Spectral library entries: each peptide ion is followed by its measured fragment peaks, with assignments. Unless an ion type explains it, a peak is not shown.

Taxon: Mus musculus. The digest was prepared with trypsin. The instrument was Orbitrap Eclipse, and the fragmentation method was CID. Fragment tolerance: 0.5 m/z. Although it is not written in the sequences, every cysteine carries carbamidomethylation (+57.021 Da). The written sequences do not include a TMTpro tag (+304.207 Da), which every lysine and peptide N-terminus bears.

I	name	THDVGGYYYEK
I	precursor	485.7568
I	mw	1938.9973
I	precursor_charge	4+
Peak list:
mz:226.2 ab:22 (y1 2+)
mz:290.7 ab:55 (y2 2+)
mz:372.3 ab:91 (y3 2+)
mz:451.4 ab:493 (y1)
mz:518.0 ab:191 (b7 2+)
mz:562.4 ab:34 (y2-H2O)
mz:580.5 ab:251 (y2)
mz:599.5 ab:1000 (b8 2+)
mz:681.0 ab:530 (b9 2+)
How sure: 0.95

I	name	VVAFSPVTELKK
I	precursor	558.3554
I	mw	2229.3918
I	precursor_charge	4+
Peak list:
mz:404.8 ab:205 (b5 2+)
mz:442.6 ab:964 (y2 2+ or y6 3+)
mz:444.6 ab:175 (b6-H2O 2+)
mz:451.4 ab:566 (y1)
mz:452.5 ab:86 (y1 iso1)
mz:453.6 ab:112 (b6 2+)
mz:475.3 ab:1000 (a2 or y7 3+)
mz:499.1 ab:631 (y3 2+)
mz:502.8 ab:123 (b7 2+)
mz:503.4 ab:146 (b2)
mz:504.2 ab:263 (y8 3+)
mz:544.6 ab:118 (b8-H2O 2+)
mz:574.4 ab:86 (b3)
mz:575.4 ab:32 (b3 iso1)
mz:609.2 ab:615 (b9-H2O 2+)
mz:614.2 ab:598 (y5 2+)
mz:663.7 ab:168 (y6 2+)
mz:674.5 ab:293 (b10 2+)
mz:712.1 ab:271 (y7 2+)
mz:721.6 ab:122 (b4)
mz:722.6 ab:51 (b4 iso1)
mz:755.7 ab:53 (y8 2+)
mz:790.5 ab:56 (b5-H2O)
mz:791.6 ab:18 (b5-H2O iso1)
mz:808.5 ab:379 (b5)
mz:809.6 ab:228 (b5 iso1)
mz:1004.6 ab:66 (b7)
mz:1005.6 ab:27 (b7 iso1)
How sure: 0.99

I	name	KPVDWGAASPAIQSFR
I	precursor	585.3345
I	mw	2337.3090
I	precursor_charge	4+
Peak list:
mz:322.1 ab:45 (y2)
mz:409.9 ab:854 (y7 2+)
mz:453.5 ab:401 (y8 2+)
mz:488.9 ab:106 (y9 2+)
mz:537.4 ab:172 (y4)
mz:538.5 ab:73 (y4 iso1)
mz:618.2 ab:185 (b5 2+)
mz:650.3 ab:110 (y5)
mz:682.1 ab:953 (b7 2+)
mz:717.7 ab:714 (b8 2+)
mz:721.5 ab:137 (y6)
mz:722.5 ab:54 (y6 iso1)
mz:761.0 ab:553 (b9 2+)
mz:818.5 ab:1000 (y7)
mz:819.4 ab:490 (y7 iso1)
mz:905.5 ab:221 (y8)
mz:906.5 ab:112 (y8 iso1)
mz:976.5 ab:62 (y9)
mz:977.5 ab:49 (y9 iso1)
How sure: 0.99

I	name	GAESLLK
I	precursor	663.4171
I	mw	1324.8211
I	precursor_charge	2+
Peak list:
mz:433.2 ab:395 (b2)
mz:451.4 ab:826 (y1)
mz:562.4 ab:412 (b3)
mz:564.5 ab:540 (y2)
mz:649.3 ab:199 (b4)
mz:654.4 ab:307 (precursor-H2O 2+)
mz:677.5 ab:129 (y3)
mz:762.5 ab:620 (b5)
mz:764.5 ab:568 (y4)
mz:875.5 ab:1000 (b6)
mz:893.6 ab:536 (y5)
How sure: 0.98